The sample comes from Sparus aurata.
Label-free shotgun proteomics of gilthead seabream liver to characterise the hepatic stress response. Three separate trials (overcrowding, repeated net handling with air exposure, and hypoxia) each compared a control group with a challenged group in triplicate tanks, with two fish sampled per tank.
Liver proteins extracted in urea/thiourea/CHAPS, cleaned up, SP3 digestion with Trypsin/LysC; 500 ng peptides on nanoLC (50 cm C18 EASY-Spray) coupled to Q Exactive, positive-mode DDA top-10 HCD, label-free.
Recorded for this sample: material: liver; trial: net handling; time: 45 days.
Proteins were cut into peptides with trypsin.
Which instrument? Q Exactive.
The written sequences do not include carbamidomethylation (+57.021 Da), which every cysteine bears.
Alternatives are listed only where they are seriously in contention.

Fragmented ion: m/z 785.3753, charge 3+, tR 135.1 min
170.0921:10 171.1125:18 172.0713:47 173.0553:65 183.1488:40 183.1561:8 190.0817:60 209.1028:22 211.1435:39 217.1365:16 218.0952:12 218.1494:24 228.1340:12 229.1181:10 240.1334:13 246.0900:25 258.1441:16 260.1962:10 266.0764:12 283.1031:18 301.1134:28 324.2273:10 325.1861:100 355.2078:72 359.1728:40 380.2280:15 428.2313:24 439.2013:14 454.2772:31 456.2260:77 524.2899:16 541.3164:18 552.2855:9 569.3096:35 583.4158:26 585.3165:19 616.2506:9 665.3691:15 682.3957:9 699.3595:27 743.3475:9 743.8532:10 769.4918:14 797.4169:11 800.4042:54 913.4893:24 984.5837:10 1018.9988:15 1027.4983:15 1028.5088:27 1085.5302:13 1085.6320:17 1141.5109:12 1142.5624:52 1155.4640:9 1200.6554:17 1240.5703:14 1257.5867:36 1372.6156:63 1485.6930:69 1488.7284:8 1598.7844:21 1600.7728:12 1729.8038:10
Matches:
1) DGQPLNMILDDGGDLTNMVHAK (0.99)
Elemental formula: C98H160N28O35S2; Precursor error: -0.1 ppm; Explained intensity: 71%; Bonds covered: 17 of 21; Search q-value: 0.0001; Organism: Sparus aurata
Identified fragments:
325.19  int PLN
456.23  int PLNM
355.21  y3
1485.69  y14
173.06  b2
1372.62  y13
800.40  y7
1142.56  y11
183.15  int PL-CO
359.17  int LNM
211.14  int PL
1257.59  y12
569.31  int PLNMI
454.28  y4
301.11  b3
699.36  y6
1028.51  y9
246.09  int NM
913.49  y8
218.15  y2
209.10  int HA
1598.78  y15
585.32  y5
283.10  b3-H2O
1019.00  y19-NH3^2+
1027.50  y19^2+
1240.57  y12-NH3
1085.53  y10
228.13  int LN
218.10  int NM-CO
229.12  int LD
743.85  y14^2+ 13C
1729.80  y16
743.35  y14^2+
682.40  int PLNMIL